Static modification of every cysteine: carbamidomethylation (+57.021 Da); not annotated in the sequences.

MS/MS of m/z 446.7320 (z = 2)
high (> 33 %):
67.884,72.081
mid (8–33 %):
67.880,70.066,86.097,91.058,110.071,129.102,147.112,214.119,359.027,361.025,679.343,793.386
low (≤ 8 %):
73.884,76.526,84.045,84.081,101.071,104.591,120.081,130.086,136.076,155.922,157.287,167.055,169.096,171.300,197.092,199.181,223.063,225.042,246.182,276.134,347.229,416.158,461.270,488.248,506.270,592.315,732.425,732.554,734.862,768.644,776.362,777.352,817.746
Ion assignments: y1 +K = 147.112 | y2 +V = 246.182 | y3 +T = 347.229 | y4 +N = 461.270 | y5 +M = 592.315 | y6 +S = 679.343 | y7 +N = 793.386 | b2 +VN = 214.119 | y1-18 = 129.102 | y1-17 = 130.086 | y7-17 = 776.362 | b2-17 = 197.092 | immonium V = 72.081 | immonium K-17 = 84.081
Sequences that fit: {"VNSMNTVK": 0.99}
PTMs: none; Elemental formula: C36H65N11O13S; Precursor error: +1.2 ppm; Intensity explained: 49%; Bond coverage: 7 of 7; Organism: Homo sapiens; Precursor neutral mass: 891.449 Da

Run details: The sample comes from Homo sapiens. Experimental condition: strain: HCA2-hTert; material: primary fibroblasts; genotype: ATG7 knockout; treatment: heavy SILAC labeling (13C6 Arg, 13C6 Lys); time: 2 days of labeling; medium: SILAC MEM with 15% dialyzed FBS; setting: confluent quiescent culture. Fragmentation = HCD.